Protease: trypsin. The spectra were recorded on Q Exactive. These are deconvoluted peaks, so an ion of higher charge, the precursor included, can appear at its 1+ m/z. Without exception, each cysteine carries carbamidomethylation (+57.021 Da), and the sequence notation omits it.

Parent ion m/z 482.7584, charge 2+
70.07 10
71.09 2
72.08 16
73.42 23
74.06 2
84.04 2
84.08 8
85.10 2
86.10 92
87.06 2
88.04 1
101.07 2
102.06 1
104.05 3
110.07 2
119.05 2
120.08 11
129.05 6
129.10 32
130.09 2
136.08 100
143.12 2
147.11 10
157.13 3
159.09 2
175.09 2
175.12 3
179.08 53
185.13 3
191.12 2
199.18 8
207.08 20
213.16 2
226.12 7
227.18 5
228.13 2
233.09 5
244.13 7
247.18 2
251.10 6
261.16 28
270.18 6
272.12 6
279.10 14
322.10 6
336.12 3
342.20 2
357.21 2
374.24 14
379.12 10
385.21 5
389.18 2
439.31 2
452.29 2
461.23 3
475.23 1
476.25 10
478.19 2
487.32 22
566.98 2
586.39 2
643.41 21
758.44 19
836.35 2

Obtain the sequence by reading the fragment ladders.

Precursor: m/z 482.7584; charge: 2+; neutral mass: 963.502 Da.

The y series is read from the C-terminus and starts from water plus a proton (19.018):
y1 147.11: +128.09 = K
y2 261.16: +114.05 = N
y3 374.24: +113.08 = L/I
y4 487.32: +113.08 = L/I
y5 586.39: +99.07 = V
y6 643.41: +57.02 = G
y7 758.44: +115.03 = D
Remainder from the last y ion to MH+: 206.07 = Y with the terminal +43.01

The b series goes from the N-terminus, and its starting value is a proton (1.007):
b1 207.08: +206.07 = Y with the terminal +43.01
b2 322.10: +115.02 = D
b3 379.12: +57.02 = G
b4 478.19: +99.07 = V

Peptide matched to the spectrum: [Carbamyl]-YDGVLLNK, computed mass 963.503 Da. The ladders do not distinguish L from I.

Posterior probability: 90%
Fragment matches:
imm. V	72.08
imm. K-NH3	84.08
imm. L/I	86.10
imm. N	87.06
imm. D	88.04
y1-H2O	129.10
y1-NH3	130.09
imm. Y	136.08
y1	147.11
a1	179.08
int(LL-CO)	199.18
b1	207.08
int(VL)	213.16
int(LL)	227.18
int(LN)	228.13
y2-NH3	244.13
y2	261.16
int(GVL)	270.18
int(DGV)	272.12
b2	322.10
y3-NH3	357.21
y3	374.24
b3	379.12
int(DGVL)	385.21
b4	478.19
y4	487.32
y5	586.39
y6	643.41
y7	758.44